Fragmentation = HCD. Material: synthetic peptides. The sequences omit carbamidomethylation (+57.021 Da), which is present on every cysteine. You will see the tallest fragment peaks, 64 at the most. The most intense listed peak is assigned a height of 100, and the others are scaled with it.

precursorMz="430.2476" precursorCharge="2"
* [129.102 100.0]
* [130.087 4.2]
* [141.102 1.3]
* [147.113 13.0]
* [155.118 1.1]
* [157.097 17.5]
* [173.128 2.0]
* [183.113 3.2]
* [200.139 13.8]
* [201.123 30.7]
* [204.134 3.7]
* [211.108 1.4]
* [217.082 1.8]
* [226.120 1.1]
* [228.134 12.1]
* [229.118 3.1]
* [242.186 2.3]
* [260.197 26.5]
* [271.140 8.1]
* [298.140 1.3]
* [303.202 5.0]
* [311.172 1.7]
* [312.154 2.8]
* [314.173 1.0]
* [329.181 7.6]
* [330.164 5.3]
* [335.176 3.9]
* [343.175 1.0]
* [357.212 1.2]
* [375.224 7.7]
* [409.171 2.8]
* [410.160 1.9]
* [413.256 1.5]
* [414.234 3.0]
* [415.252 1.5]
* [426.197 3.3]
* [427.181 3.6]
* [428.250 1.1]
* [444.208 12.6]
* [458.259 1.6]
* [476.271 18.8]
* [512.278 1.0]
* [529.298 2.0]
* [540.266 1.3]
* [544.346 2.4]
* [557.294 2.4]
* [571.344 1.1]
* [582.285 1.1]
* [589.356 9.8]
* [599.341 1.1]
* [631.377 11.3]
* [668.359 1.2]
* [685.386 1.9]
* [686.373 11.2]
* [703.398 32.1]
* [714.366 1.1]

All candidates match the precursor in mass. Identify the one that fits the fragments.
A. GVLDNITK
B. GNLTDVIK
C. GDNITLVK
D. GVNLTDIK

Pick D, GVNLTDIK. Matched b and y ions per candidate: 3 for A, 2 for B, 1 for C and 8 for D.

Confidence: 99%
Fragment matches:
129.10 → a2
703.40 → y6
201.12 → internal-DI-CO
260.20 → y2
476.27 → y4
157.10 → b2
200.14 → internal-NL-CO
147.11 → y1
444.21 → internal-NLTD
228.13 → internal-NL
686.37 → y6-NH3
589.36 → y5
271.14 → b3
375.22 → y3
329.18 → internal-NLT
330.16 → internal-LTD
130.09 → y1-NH3
229.12 → internal-DI
312.15 → internal-LTD-H2O
242.19 → y2-H2O
685.39 → y6-H2O
217.08 → internal-TD
311.17 → internal-NLT-H2O
458.26 → y4-H2O
357.21 → y3-H2O
428.25 → internal-VNLT
571.34 → y5-H2O
582.29 → b6-H2O